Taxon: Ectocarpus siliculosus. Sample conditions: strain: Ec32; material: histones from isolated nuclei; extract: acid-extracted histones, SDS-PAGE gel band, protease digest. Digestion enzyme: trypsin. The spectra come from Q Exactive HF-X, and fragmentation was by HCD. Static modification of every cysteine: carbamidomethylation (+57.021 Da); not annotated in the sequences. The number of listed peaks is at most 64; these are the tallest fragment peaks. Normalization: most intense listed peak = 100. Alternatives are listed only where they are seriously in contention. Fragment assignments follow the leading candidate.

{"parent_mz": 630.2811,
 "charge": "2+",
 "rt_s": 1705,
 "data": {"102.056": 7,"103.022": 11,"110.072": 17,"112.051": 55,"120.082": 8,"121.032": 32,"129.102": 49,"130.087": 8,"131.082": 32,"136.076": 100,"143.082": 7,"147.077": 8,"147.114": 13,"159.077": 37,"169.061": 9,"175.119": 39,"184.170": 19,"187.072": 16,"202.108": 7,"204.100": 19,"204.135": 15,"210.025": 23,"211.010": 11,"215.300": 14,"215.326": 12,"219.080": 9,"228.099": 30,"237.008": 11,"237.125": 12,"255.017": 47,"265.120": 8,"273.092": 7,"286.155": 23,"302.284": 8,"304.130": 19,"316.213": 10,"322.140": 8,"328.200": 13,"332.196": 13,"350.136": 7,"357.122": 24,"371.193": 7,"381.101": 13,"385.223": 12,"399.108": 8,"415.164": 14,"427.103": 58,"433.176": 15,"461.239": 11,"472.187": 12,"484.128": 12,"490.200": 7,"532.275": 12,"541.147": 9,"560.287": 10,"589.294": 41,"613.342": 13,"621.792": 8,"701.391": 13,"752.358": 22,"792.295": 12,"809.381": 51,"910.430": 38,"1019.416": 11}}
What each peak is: 147.114 = y1, 204.135 = y2, 332.196 = y3, 461.239 = y4, 532.275 = y5, 589.294 = y6, 752.358 = y7, 809.381 = y8, 910.430 = y9, 187.072 = b2, 350.136 = b3, 129.102 = y1-H2O, 130.087 = y1-NH3, 169.061 = b2-H2O, 433.176 = b4-H2O, 490.200 = b5-H2O, 102.056 = a1, 159.077 = a2, 322.140 = a3, 136.076 = imm(Y)
Plausible peptides:
1. EGYTGYGAEQGK (prob. 99%)
Calculated monoisotopic mass: 1258.5466 Da
Precursor error: +0.8 ppm
Explained intensity: 39%
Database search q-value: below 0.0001
Protein match: LL-diaminopimelate aminotransferase diaminopimelate aminotransferase (DAPAT, D7FJC6)
Protein positions: 131-142
Taxon: Ectocarpus siliculosus
Measured neutral mass: 1258.548 Da
Residues whose order the peaks leave open: E1-G2